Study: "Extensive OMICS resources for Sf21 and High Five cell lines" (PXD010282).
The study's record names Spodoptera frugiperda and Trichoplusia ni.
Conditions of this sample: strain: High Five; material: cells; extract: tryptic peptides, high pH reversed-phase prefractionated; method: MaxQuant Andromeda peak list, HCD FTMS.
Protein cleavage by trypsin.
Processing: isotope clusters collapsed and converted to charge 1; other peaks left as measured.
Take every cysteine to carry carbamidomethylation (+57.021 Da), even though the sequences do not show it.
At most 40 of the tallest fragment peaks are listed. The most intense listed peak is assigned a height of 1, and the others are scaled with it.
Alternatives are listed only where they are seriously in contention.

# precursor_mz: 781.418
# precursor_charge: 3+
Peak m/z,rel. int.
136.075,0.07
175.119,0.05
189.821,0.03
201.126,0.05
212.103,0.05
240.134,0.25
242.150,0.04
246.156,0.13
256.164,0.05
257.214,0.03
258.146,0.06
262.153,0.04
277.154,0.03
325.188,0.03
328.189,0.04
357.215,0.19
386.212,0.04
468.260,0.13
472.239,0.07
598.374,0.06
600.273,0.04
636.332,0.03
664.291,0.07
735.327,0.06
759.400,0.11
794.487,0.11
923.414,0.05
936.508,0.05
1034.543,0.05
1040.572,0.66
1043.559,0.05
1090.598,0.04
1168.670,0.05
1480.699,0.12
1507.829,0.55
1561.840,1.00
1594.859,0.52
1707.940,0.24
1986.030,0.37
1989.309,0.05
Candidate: [Carbamyl]-TLVDYLSPGANKPAIVADIDAR [probable]
Mods: carbamylation on the N-terminus
Formula: C103H168N28O34
Calculated monoisotopic mass: 2341.2278 Da
Share of listed intensity explained: 65%
Backbone bonds with an ion: 11 of 21
From protein: Coatomer subunit epsilon (LOC113503389, A0A7E5WLW0)
Peak labels: 136.075 Imm-Y | 175.119 y(1) | 201.126 int(LS) | 240.134 b(2)-H2O | 246.156 y(2) | 258.146 b(2) | 277.154 int(YL) | 328.189 int(LVD) | 357.215 b(3) | 468.260 int(PGANK) | 472.239 b(4) | 759.400 y(7) | 1034.543 y(20)-NH3(2+) | 1040.572 y(10) | 1090.598 y(21)-H2O(2+) | 1168.670 y(11) | 1507.829 y(15) | 1594.859 y(16) | 1707.940 y(17) | 1986.030 y(19)